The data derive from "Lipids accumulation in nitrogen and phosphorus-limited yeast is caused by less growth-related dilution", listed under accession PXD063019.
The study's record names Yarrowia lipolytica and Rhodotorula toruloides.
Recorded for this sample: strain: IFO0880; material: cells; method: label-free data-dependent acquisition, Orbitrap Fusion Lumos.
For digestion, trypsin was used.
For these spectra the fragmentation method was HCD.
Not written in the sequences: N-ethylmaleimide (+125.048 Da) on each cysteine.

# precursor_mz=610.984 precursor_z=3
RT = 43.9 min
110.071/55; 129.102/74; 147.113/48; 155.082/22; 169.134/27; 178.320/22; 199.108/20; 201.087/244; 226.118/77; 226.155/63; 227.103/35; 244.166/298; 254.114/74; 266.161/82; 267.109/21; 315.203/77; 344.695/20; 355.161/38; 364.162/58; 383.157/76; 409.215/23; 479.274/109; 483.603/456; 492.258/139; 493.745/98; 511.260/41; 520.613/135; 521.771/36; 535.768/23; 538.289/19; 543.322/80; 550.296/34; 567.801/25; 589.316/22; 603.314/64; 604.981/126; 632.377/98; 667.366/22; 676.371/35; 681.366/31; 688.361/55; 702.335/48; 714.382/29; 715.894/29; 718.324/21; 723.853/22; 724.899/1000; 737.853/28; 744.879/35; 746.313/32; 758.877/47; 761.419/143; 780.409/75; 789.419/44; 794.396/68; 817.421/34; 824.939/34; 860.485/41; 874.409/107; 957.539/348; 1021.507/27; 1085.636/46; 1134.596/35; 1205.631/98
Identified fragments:
y1 +K: 147.113
y2 +P: 244.166
y3 +A: 315.203
y6 +GFI: 632.377
y7 +E: 761.419
y8 +V: 860.485
y9 +P: 957.539
y9(2+): 479.274
y10 +K: 1085.636
y10(2+): 543.322
y12(2+) +EH: 676.371
y13(2+) +P: 724.899
y14(2+) +E: 789.419
y15(2+) +A: 824.939
y15(3+): 550.296
b3 +(pyro)-QAA: 254.114
b4 +E: 383.157
b7 +PEH: 746.313
b8 +K: 874.409
b10(2+) +PV: 535.768
b13(2+) +EGF: 702.335
b14(2+) +I: 758.877
b15(2+) +A: 794.396
y1-H2O: 129.102
y2-H2O: 226.155
y12-H2O(2+): 667.366
y13-H2O(2+): 715.894
y14-H2O(2+): 780.409
a2: 155.082
a3: 226.118
a4: 355.161
parent-H2O(3+): 604.981
internal EP-CO: 199.108
internal AE: 201.087
internal EP: 227.103
internal HK: 266.161
internal EH: 267.109
internal PEH: 364.162
internal PEHK: 492.258
imm(H): 110.071
Peptide: (pyro)-QAAEPEHKPVEGFIAPK
Estimated probability: 0.99
Elemental formula: C84H127N21O25; Calculated monoisotopic mass: 1829.9312 Da; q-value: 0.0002